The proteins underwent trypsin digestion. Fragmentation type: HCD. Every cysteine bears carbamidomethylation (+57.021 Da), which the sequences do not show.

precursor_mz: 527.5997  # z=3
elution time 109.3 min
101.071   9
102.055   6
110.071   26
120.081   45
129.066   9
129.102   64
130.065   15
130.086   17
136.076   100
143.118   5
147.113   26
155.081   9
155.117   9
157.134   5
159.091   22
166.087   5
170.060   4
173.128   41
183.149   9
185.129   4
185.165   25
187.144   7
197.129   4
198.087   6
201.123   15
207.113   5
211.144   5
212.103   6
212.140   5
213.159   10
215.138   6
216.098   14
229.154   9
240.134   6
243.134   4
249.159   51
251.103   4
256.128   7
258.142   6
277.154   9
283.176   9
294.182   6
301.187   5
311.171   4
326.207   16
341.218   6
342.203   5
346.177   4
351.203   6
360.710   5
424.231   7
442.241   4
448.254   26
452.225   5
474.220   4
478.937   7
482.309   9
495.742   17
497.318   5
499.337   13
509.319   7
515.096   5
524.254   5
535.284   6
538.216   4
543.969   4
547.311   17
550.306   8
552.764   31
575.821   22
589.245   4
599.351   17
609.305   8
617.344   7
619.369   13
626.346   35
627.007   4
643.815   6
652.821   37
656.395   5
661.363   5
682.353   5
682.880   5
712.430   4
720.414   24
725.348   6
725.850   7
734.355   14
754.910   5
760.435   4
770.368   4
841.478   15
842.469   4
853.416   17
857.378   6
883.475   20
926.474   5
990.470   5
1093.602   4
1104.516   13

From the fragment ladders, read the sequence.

The precursor sits at m/z 527.5997 with charge 3+, so the neutral mass is 1579.777 Da.

Take water plus a proton (19.018) as the start and read the y series from the C-terminus:
y1 147.113: +128.095 = K
y2 294.182: +147.069 = F
y3 351.203: +57.021 = G
y4 448.254: +97.051 = P
y5 535.284: +87.030 = S
y6 682.353: +147.069 = F
y8 853.416: +171.063 = a gap that could be G + N
y9 990.470: +137.054 = H
y? 1104.516: +114.046 = tentatively N, or G + G
Taking the last y ion from MH+ leaves 476.27 = an unassigned stretch

Combined: {476.27}{114.046}H{171.063}FSPGFK. These steps give only the mass of each gap.

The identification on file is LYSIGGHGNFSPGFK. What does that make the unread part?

476.27 = LYSI (calculated 476.263)
114.046 = GG (calculated 114.043)
171.063 = GN (calculated 171.064)
Peptide mass: 1579.778 Da (calculated).

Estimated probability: 0.99
Ions assigned:
ion	m/z
y1	147.11
y2	294.18
y3	351.20
y4	448.25
y5	535.28
y6	682.35
y8	853.42
y9	990.47
y9^2	495.74
y10^2	524.25
y11	1104.52
y11^2	552.76
y12^2	609.31
y13^2	652.82
y14^2	734.36
b2	277.15
y1-18	129.10
y1-17	130.09
y13-18^2	643.82
y14-18^2	725.35
b3-18	346.18
a2	249.16
int. PG	155.08
int. SI-28	173.13
int. SI	201.12
int. SIG-18	240.13
int. YS	251.10
int. SIG	258.14
imm H	110.07
imm F	120.08
imm Y	136.08
y14-18^2 13C	725.85